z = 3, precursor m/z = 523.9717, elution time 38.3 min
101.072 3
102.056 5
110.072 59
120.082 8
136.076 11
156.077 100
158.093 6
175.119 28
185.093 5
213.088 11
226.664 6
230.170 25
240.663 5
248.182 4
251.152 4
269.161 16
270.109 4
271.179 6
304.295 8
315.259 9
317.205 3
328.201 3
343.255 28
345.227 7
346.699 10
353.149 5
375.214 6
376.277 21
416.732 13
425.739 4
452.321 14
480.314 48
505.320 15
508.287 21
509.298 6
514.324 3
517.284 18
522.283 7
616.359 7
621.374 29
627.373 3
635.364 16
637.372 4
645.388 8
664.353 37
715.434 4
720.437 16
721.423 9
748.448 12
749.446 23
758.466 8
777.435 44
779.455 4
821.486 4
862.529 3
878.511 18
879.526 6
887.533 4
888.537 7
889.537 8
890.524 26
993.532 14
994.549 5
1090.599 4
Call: [+229.1629]-LHPDGTVLYGLR 99%
PTMs: a TMT 6/10/11-plex tag on the N-terminus | Molecular formula: C69[13C]4H117N18[15N]O19 | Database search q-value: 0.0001 | Precursor neutral mass: 1568.893 Da | Residues whose order the peaks leave open: G10-L11
Explained peaks:
m/z 175.119: y1
m/z 345.227: y3
m/z 508.287: y4
m/z 621.374: y5
m/z 720.437: y6
m/z 821.486: y7
m/z 878.511: y8
m/z 993.532: y9
m/z 1090.599: y10
m/z 343.255: b1
m/z 480.314: b2
m/z 240.663: b2++
m/z 346.699: b4++
m/z 375.214: b5++
m/z 425.739: b6++
m/z 158.093: y1-NH3
m/z 271.179: y2-NH3
m/z 328.201: y3-NH3
m/z 416.732: b6-H2O++
m/z 315.259: a1
m/z 452.321: a2
m/z 185.093: internal PD-CO
m/z 213.088: internal PD
m/z 270.109: internal PDG
m/z 110.072: immonium H
m/z 136.076: immonium Y
m/z 230.170: intact tag

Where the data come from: The sample is from Rattus norvegicus. The sample: material: adenohypophysis; multiplexed conditions: negative control and GnRH (gonadorelin) treated. Protease used: trypsin. Spectra were recorded on Q Exactive HF using HCD fragmentation.